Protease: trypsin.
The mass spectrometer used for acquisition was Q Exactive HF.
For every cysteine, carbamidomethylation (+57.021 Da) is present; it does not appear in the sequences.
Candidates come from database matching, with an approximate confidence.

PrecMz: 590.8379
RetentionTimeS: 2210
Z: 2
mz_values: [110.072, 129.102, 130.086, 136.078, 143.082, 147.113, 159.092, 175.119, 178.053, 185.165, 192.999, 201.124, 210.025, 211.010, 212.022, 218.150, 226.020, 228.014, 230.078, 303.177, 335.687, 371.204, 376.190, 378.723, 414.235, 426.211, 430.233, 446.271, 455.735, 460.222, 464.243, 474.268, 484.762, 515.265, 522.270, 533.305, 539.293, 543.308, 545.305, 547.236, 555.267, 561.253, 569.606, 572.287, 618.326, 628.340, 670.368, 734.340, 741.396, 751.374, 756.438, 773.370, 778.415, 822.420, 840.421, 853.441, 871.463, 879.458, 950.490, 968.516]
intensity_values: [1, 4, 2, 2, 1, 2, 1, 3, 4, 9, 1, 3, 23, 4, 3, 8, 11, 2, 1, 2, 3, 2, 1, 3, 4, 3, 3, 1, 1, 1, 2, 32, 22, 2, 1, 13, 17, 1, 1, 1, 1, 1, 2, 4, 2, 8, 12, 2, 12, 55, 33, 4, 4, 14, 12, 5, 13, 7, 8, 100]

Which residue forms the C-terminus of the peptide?
K, lysine.

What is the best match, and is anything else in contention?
{"IVPDGRLPDAK": "very high"}

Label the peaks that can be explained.
147.113 = y1, 218.150 = y2, 430.233 = y4, 756.438 = y7, 378.723 = y7 2+, 871.463 = y8, 968.516 = y9, 484.762 = y9 2+, 129.102 = y1-H2O, 130.086 = y1-NH3, 201.124 = y2-NH3, 185.165 = a2, 426.211 = int. PDGR, 539.293 = int. PDGRL

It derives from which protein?
Cytochrome c peroxidase, mitochondrial (CHLRE_09g401886v5, A0A2K3DF40), residues 228 to 238.